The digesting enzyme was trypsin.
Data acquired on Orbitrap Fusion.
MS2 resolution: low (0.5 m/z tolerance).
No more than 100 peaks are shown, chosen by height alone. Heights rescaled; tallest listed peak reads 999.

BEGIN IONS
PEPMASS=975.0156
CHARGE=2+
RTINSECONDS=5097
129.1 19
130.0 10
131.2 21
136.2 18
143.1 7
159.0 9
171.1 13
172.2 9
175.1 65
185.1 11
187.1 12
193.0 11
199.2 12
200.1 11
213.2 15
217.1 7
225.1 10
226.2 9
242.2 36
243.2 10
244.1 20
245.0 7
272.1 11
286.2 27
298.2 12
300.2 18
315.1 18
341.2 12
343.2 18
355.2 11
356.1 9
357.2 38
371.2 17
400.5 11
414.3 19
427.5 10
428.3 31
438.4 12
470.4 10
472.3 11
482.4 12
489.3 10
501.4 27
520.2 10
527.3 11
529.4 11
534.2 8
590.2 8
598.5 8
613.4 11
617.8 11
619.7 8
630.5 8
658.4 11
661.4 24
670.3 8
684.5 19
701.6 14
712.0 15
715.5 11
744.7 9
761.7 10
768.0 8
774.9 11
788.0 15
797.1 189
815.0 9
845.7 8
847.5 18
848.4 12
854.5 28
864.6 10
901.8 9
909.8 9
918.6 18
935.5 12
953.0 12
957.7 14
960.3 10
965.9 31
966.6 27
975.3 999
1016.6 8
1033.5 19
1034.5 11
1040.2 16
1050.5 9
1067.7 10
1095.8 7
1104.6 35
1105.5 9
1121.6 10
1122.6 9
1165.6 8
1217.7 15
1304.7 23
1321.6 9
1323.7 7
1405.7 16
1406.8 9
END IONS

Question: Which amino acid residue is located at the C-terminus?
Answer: Arginine, written R.

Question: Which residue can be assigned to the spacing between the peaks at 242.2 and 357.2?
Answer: Delta = 115.0; match: aspartate (D) (residue mass 115.0).

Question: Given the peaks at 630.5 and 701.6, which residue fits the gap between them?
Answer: It works out to 71.1, which fits alanine (A) (residue mass 71.0).

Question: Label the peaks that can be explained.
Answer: y1 +R (175.1) | y4 +LGR (501.4) | y5 +E (630.5) | y6 +A (701.6) | y7 +Y (864.6) | y8 +W (1050.5) | y9 +A (1121.6) | y11 2+ +SL (661.4) | y12 2+ +T (712.0) | y14 2+ +AV (797.1) | y15 2+ +D (854.5) | y16 2+ +Q (918.6) | b2 +IQ (242.2) | b3 +D (357.2) | b4 +A (428.3) | b5 +V (527.3) | b7 +TS (715.5) | y3-NH3 (371.2) | y5-NH3 (613.4) | y7-NH3 (847.5) | y8-NH3 (1033.5) | y9-NH3 (1104.6) | y10-NH3 (1217.7) | y11-NH3 (1304.7) | y12-NH3 (1405.7) | b2-NH3 (225.1) | precursor-H2O 2+ (965.9) | immonium Y (136.2) | immonium W (159.0) | y7-NH3 13C (848.4) | y8-NH3 13C (1034.5) | y9-NH3 13C (1105.5) | y12-NH3 13C (1406.8)

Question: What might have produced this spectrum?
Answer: {"IQDAVTSLAWYAELGRR": 0.99}

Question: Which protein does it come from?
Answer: Propionyl-CoA carboxylase beta chain (MSMEG_6391, A0R616), residues 133 to 149.